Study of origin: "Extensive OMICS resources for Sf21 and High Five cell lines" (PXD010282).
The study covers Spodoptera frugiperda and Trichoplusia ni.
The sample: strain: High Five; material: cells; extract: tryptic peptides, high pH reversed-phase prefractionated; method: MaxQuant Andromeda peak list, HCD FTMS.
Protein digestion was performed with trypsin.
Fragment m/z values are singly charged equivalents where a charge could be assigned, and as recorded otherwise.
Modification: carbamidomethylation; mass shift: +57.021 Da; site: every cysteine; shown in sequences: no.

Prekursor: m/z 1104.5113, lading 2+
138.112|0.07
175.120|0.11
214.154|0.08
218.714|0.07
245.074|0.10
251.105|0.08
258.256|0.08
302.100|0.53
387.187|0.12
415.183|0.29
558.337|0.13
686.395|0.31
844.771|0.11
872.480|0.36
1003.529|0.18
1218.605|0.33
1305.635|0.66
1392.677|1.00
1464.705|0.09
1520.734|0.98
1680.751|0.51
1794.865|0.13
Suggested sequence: DEGLLCGASSGSAMWGALQAAR
Confidence: 0.99
Modified residues: only the fixed ones
Calculated monoisotopic mass: 2207.0099 Da
Mass error: -0.9 ppm
Share of listed intensity explained: 89%
Backbone bonds with an ion: 13 of 21
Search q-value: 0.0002
Taxon: Trichoplusia ni
Order not shown by the fragments: D1-E2, G7-A8, G11-A13, G16-A17, L18-A21
Annotation:
  175.120 y1 +R
  558.337 y5
  686.395 y7 +GA
  872.480 y8 +W
  1003.529 y9 +M
  1218.605 y12 +GSA
  1305.635 y13 +S
  1392.677 y14 +S
  1520.734 y16 +GA
  1680.751 y17 +C
  245.074 b2 +DE
  302.100 b3 +G
  415.183 b4 +L
  387.187 a4